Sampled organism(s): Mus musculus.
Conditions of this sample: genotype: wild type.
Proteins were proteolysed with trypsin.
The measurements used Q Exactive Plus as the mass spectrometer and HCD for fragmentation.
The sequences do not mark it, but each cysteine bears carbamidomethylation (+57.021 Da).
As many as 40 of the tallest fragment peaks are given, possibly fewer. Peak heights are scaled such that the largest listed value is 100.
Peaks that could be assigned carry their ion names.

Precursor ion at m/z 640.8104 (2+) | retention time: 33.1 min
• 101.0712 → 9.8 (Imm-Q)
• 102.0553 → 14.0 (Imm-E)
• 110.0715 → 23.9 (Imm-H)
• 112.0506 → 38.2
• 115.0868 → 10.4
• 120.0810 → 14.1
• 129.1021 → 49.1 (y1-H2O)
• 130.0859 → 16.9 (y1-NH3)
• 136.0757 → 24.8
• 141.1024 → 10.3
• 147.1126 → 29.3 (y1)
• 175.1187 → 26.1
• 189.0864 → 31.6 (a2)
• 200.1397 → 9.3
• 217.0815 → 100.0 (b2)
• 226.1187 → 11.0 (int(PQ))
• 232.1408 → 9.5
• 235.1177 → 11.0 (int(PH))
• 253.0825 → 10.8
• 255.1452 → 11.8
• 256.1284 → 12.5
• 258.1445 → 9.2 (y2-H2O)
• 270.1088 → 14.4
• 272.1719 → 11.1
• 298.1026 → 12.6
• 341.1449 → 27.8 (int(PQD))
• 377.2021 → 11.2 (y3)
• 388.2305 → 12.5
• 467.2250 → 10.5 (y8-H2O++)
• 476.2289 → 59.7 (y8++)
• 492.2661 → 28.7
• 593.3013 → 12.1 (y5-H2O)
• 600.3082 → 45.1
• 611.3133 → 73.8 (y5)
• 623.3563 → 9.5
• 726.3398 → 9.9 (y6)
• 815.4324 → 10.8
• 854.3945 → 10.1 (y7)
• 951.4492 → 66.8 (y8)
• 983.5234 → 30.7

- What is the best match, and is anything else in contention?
  SELPQDPHTEK (prob. 99%)

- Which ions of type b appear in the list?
  b2.

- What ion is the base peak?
  At m/z 217.0815: b2, corresponding to the first 2 residues (SE), charge 1+.

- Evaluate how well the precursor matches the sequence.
  Theoretical m/z = 640.8095, thus error = +1.4 ppm.